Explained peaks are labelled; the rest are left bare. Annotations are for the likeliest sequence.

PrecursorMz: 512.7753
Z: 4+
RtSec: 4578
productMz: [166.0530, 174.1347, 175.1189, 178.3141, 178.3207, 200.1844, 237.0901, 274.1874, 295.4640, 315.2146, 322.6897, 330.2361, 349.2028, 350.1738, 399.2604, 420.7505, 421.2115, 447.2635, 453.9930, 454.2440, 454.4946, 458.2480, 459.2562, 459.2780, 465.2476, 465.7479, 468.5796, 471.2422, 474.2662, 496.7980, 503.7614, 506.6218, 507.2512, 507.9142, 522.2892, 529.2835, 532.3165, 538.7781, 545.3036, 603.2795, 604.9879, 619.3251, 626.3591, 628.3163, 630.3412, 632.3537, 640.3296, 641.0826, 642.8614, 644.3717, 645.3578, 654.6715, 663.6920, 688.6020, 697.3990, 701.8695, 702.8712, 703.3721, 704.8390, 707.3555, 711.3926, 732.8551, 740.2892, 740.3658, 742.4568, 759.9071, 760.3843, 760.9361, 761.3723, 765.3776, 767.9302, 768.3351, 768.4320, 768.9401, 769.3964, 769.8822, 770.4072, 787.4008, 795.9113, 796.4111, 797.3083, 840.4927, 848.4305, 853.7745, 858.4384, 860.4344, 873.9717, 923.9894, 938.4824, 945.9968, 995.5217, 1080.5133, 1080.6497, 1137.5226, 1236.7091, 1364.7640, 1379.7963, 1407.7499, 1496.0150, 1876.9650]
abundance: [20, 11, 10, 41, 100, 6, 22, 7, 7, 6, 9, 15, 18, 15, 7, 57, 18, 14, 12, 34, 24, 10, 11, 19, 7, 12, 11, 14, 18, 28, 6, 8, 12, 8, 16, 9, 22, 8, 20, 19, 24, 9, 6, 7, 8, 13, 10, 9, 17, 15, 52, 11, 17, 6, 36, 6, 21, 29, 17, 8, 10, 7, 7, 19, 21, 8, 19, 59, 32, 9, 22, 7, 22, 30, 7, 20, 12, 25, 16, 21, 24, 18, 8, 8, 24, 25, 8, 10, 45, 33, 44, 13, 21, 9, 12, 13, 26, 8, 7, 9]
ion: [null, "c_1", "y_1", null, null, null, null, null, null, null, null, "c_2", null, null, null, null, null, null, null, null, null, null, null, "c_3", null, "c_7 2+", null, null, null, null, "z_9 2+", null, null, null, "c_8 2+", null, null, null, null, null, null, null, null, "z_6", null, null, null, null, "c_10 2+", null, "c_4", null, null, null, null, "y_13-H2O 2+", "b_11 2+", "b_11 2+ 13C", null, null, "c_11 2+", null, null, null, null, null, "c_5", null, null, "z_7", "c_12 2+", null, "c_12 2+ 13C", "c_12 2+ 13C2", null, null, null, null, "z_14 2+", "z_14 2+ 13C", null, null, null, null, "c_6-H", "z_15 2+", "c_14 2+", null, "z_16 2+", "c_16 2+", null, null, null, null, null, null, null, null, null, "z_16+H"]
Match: RREWDVALLQHIDPSGR
Certainty: very strong
Molecular formula: C89H142N30O26
Theoretical neutral mass: 2047.0712 Da
Backbone bonds with an ion: 12 of 16
Order taken from the database: V6-A7, L9-Q10, D13-P14, S15-G16

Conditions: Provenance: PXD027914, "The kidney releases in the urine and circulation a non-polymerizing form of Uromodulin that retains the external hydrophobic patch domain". The sample: organism: Homo sapiens; method: Orbitrap Fusion Lumos, trypsin digest, EThcD. Protease for the digest: trypsin. Frag. method: EThcD.